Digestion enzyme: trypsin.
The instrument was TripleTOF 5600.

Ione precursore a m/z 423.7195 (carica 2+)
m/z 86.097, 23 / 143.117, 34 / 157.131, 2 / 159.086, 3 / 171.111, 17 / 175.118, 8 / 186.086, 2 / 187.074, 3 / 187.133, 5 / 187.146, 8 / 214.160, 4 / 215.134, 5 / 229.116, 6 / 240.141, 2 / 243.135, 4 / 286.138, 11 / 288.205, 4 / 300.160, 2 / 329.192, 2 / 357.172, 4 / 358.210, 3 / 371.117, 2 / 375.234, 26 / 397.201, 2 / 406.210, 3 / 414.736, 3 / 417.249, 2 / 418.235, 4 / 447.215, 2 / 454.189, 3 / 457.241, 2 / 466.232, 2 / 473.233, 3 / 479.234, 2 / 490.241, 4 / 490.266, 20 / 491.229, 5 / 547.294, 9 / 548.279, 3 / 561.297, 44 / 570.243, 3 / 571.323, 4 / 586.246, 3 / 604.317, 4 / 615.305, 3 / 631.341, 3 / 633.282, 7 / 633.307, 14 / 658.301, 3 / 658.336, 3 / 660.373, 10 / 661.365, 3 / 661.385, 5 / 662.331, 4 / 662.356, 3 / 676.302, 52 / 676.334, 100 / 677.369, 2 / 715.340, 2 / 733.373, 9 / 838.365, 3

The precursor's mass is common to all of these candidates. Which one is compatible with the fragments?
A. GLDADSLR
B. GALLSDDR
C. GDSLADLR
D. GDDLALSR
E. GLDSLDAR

Option A.

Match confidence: very strong, 99%
Annotation:
175.118 y1
288.205 y2
375.234 y3
490.266 y4
561.297 y5
676.334 y6
171.111 b2
286.138 b3
357.172 b4
358.210 y3-NH3
473.233 y4-NH3
454.189 b5-H2O
143.117 a2
229.116 int. LD
86.097 immonium L/I